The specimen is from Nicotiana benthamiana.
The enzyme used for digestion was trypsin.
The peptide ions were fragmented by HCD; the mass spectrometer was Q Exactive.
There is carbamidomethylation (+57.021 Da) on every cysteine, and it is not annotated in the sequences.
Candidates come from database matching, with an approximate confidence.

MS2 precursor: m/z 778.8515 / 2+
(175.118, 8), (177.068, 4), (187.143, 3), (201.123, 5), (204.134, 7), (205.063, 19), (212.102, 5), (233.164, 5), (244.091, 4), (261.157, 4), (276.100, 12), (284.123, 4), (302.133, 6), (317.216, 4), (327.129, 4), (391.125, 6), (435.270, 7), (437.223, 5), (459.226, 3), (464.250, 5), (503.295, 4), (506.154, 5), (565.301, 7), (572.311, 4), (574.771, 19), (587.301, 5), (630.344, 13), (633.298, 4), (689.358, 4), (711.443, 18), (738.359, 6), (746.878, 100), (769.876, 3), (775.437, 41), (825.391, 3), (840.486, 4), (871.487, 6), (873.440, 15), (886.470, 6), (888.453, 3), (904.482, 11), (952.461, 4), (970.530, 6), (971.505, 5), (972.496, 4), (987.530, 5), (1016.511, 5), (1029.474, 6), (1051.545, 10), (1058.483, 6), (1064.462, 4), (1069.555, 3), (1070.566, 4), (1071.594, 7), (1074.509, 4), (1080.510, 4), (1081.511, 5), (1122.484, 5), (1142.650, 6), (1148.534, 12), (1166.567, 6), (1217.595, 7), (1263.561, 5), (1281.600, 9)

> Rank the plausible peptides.
M[+15.9949]GADDFEPLTM[+15.9949]IGK, 99%

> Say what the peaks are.
177.068 -> a2, 204.134 -> y2, 205.063 -> b2, 212.102 -> b3-CH4SO, 244.091 -> internal-GAD, 276.100 -> b3, 317.216 -> y3, 327.129 -> b4-CH4SO, 391.125 -> b4, 459.226 -> internal-PLTM[+15.9949], 464.250 -> y4, 506.154 -> b5, 565.301 -> y5, 572.311 -> internal-PLTM[+15.9949]I, 775.437 -> y7, 886.470 -> y8-H2O, 904.482 -> y8, 1051.545 -> y9, 1166.567 -> y10, 1217.595 -> y11-CH4SO, 1281.600 -> y11
Likely co-fragmented peptide: VSDIATVLQPGDTLK/2 at m/z 778.93, with 302.133 -> b3, 587.301 -> b6, 630.344 -> y6, 871.487 -> y8, 1071.594 -> y10